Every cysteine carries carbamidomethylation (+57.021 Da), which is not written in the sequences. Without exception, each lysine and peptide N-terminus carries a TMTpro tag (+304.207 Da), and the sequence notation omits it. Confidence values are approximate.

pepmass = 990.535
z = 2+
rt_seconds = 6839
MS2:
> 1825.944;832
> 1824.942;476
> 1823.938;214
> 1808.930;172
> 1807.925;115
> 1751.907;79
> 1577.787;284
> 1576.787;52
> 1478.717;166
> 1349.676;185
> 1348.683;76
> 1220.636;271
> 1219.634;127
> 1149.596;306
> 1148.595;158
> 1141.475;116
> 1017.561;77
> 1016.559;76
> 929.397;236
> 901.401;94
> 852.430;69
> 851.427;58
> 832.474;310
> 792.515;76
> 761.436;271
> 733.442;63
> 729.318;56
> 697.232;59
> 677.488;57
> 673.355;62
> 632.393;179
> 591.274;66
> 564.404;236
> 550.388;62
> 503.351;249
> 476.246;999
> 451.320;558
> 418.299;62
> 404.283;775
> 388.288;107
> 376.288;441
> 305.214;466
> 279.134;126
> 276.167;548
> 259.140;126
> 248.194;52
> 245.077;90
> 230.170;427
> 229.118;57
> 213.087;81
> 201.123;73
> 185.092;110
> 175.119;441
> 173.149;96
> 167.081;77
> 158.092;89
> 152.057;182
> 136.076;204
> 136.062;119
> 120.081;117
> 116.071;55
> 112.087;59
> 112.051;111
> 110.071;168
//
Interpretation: VVEEAPSIFLDAETR, probability 0.99
Modified residues: only the fixed ones
Molecular formula: C82[13C]7H143N19[15N]2O29
Calculated monoisotopic mass: 1979.0536 Da
Cleavages seen: 11 of 14
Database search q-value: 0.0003
From protein: Propionyl-CoA carboxylase alpha chain, mitochondrial (PCCA, P05165)
Measured neutral mass: 1979.055 Da
Residues the ladder does not order: P6-S7, F9-L10, A12-E13
Peaks accounted for: 112.09 imm(R-NH3), 120.08 imm(F), 158.09 y1-NH3, 167.08 int. PS-H2O, 175.12 y1, 185.09 int. PS, 201.12 int. SI, 229.12 int. VE, 259.14 y2-NH3, 276.17 y2, 305.21 whole tag, 376.29 a1, 404.28 b1, 476.25 y4, 503.35 b2, 591.27 y5, 632.39 b3, 673.36 int. PSIFLD, 733.44 a4, 761.44 b4, 832.47 b5, 851.43 y7, 1016.56 b7, 1017.56 b7 M+1, 1148.60 y10, 1219.63 y11, 1348.68 y12, 1576.79 y14

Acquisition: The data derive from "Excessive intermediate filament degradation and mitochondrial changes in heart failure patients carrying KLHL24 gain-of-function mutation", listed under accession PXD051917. Biological source: Homo sapiens. The enzyme used for digestion was trypsin. Fragment spectra were generated by HCD and measured on Orbitrap Exploris 480.